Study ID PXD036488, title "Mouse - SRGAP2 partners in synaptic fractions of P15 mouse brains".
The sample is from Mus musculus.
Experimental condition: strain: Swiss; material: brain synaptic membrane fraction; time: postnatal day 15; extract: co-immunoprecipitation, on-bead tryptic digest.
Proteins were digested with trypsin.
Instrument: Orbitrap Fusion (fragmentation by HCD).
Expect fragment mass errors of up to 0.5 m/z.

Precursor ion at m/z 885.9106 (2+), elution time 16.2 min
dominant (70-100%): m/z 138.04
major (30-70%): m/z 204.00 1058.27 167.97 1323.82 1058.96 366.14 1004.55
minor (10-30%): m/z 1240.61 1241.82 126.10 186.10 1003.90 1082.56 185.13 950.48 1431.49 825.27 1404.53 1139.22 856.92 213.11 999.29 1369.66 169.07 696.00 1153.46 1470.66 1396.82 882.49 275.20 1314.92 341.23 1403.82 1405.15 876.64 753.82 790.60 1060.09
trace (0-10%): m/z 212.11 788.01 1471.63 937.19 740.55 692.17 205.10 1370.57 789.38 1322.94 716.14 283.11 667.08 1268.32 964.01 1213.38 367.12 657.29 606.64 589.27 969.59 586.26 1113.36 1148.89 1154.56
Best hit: ATQTESAWAEEYEKK
Estimated probability: 99%
Modified residues: none
Formula: C77H115N19O29
Mass error: -2.3 ppm
Matched intensity: 14%
Cleavages seen: 7 of 14
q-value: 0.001
Source protein: Protein FAM117B (Fam117b, Q3U3E2)
Position in protein: 245-259
Organism: Mus musculus
Explained peaks: 1240.61: y10; 1082.56: y8; 825.27: y6; 1369.66: y11; 1153.46: y9; 1470.66: y12; 275.20: y2; 1471.63: y12 isotope; 1370.57: y11 isotope; 283.11: b3-H2O; 1154.56: y9 isotope